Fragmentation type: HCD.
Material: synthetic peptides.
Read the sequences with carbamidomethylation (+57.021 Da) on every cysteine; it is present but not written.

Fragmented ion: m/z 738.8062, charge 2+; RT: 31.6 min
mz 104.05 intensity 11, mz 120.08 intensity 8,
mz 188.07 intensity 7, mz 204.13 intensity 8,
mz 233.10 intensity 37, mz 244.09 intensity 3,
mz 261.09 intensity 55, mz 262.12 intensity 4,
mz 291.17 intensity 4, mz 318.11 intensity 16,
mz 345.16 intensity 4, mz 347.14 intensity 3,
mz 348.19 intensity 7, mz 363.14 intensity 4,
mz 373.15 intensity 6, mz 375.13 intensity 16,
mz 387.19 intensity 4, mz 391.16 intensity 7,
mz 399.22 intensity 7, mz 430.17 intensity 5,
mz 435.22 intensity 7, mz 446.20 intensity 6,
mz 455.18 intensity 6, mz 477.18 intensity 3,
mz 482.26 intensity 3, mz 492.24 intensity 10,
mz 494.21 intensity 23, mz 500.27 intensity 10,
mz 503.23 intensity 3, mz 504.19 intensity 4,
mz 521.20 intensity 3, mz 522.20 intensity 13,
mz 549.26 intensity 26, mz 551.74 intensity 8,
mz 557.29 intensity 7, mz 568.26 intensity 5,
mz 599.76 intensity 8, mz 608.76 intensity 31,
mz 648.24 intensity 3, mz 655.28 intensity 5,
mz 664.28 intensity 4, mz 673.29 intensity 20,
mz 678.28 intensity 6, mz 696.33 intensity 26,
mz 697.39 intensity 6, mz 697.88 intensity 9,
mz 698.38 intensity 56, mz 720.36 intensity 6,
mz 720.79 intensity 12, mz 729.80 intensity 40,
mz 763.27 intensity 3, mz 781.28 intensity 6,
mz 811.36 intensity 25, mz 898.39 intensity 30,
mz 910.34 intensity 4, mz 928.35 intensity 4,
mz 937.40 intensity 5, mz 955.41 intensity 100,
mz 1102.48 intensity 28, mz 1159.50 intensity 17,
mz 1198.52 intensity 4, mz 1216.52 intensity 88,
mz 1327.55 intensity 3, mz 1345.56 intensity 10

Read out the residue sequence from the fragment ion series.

For the precursor at m/z 738.8062 in charge state 2+, the neutral mass is 1475.598 Da.

y ladder (C-terminus first), start = water + proton (19.018):
y2 204.13: +185.11 = maybe G + K; order not shown
y3 291.17: +87.04 = S
y4 348.19: +57.02 = G
y5 435.22: +87.03 = S
y6 492.24: +57.02 = G
y7 549.26: +57.02 = G
y8 696.33: +147.07 = F
y9 811.36: +115.03 = D
y10 898.39: +87.03 = S
y11 955.41: +57.02 = G
y12 1102.48: +147.07 = F
y13 1159.50: +57.02 = G
y14 1216.52: +57.02 = G
y15 1345.56: +129.04 = E
Subtract the last y ion from the whole peptide (MH+): 131.05 = M

b ladder, read from the N-terminal end, beginning with a proton (1.007):
b2 261.09: +260.08 = maybe E + M; order not shown
b3 318.11: +57.02 = G
b4 375.13: +57.02 = G
b5 522.20: +147.07 = F
b 781.28: +259.08 = maybe C(+57.02) + V, or M + Q; order not shown
b 928.35: +147.07 = F

That gives MEGGFGSDFGGSGS<185.11>; these steps do not settle the rest.

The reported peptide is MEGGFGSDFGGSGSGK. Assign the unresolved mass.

Gap 185.11 -> GK (185.116)
Whole peptide: calculated 1475.599 Da, measured 1475.598.

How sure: 99%
Explained peaks: Imm-M 104.05 | Imm-F 120.08 | y2 204.13 | a2 233.10 | internal-EGG 244.09 | b2 261.09 | internal-GGF 262.12 | y3 291.17 | b3 318.11 | a4 347.14 | y4 348.19 | b4 375.13 | internal-EGGF 391.16 | y5 435.22 | y6 492.24 | a5 494.21 | b5-H2O 504.19 | b5 522.20 | y7 549.26 | y12++ 551.74 | y14-H2O++ 599.76 | y14++ 608.76 | b7-H2O 648.24 | y15-H2O++ 664.28 | y15++ 673.29 | y8 696.33 | prec-H2O++ 729.80 | b8-H2O 763.27 | b8 781.28 | y9 811.36 | y10 898.39 | b9-H2O 910.34 | b9 928.35 | y11-H2O 937.40 | y11 955.41 | y12 1102.48 | y13 1159.50 | y14-H2O 1198.52 | y14 1216.52 | y15-H2O 1327.55 | y15 1345.56